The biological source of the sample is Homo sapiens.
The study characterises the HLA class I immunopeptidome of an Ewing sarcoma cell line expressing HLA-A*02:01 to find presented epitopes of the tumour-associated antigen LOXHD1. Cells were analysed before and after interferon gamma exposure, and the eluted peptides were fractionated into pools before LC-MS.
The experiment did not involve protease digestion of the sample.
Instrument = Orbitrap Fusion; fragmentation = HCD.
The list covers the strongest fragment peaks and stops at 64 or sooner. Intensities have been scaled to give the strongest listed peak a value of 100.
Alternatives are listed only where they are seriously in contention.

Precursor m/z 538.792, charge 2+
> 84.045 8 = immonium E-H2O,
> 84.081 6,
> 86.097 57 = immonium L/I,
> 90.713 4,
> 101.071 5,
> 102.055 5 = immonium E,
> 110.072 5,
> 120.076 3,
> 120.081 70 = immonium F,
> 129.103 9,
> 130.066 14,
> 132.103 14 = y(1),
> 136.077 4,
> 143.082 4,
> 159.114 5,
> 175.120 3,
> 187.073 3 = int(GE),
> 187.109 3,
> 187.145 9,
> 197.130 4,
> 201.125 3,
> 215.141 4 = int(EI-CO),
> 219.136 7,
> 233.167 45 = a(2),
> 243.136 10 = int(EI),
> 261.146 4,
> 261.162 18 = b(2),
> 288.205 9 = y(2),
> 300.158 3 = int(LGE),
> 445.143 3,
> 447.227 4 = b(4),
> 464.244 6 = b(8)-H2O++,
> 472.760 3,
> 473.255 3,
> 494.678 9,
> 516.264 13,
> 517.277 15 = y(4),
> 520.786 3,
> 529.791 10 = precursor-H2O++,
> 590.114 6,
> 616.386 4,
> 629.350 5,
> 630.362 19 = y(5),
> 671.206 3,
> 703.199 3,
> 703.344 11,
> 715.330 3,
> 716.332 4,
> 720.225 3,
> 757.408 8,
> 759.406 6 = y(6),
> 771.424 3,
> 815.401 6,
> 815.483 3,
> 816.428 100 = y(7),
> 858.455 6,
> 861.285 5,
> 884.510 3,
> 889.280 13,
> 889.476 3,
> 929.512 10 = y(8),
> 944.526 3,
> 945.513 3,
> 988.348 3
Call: FLGEINDRL
ID confidence: near certain
Modifications: none
Organism: Homo sapiens